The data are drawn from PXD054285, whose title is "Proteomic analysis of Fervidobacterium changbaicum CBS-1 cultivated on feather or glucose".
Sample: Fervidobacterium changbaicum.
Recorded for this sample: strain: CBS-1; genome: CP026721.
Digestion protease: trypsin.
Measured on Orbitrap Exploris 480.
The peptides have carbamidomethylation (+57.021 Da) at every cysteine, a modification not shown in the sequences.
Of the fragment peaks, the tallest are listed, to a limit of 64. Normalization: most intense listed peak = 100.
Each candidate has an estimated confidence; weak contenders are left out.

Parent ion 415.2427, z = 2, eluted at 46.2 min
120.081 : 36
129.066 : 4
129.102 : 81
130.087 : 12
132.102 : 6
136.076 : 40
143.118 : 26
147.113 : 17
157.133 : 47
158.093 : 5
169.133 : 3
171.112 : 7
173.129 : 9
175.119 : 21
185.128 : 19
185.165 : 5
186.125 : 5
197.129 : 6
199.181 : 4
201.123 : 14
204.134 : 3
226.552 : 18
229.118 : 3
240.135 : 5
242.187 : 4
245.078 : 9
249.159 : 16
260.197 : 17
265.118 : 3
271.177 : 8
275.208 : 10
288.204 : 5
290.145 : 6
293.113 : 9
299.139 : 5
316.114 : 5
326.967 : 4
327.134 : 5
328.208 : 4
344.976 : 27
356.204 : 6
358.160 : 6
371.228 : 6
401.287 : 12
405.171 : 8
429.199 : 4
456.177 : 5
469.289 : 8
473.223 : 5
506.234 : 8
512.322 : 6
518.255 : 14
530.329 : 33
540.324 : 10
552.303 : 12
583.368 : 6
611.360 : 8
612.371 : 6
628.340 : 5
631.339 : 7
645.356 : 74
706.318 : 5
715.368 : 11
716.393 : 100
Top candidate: IADELLR
Est. probability: 0.50
Also possible: IADEILR (0.50)
Observed mass: 828.471 Da
Peak assignments (top candidate): 175.119: y1+, 288.204: y2+, 401.287: y3+, 530.329: y4+, 645.356: y5+, 716.393: y6+, 185.128: b2+, 429.199: b4+, 158.093: y1-NH3+, 271.177: y2-NH3+, 512.322: y4-H2O+, 157.133: a2+, 316.114: int. ADE, 358.160: int. DEL